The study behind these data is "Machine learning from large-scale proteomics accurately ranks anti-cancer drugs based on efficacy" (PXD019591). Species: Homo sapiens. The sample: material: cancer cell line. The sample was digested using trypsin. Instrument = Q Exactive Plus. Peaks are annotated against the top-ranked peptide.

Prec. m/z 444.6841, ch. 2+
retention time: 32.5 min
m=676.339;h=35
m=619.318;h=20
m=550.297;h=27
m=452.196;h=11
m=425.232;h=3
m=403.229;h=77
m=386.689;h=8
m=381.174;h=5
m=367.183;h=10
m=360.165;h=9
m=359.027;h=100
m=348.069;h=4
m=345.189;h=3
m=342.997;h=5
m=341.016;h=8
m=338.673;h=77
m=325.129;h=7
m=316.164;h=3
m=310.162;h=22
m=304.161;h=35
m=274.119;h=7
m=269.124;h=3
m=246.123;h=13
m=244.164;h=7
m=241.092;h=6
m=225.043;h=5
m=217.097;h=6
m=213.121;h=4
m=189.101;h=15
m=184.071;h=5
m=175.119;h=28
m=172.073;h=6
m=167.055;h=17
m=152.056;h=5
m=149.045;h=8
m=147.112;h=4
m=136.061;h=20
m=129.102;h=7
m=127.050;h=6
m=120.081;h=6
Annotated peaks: 120.081 F immonium; 172.073 b3; 175.119 y1; 241.092 b4-H3PO4; 304.161 y2; 310.162 y5-H3PO4(2+); 338.673 y6-H3PO4(2+); 367.183 y7-H3PO4(2+); 403.229 y3; 550.297 y4; 619.318 y5-H3PO4; 676.339 y6-H3PO4
Potential peptides:
1. GGGS(ph)FVER | 99%
Modified residues: phosphorylation on S4 | Theoretical neutral mass: 887.3538 Da | Backbone bonds with an ion: 5 of 7 | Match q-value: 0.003 | Observed mass: 887.354 Da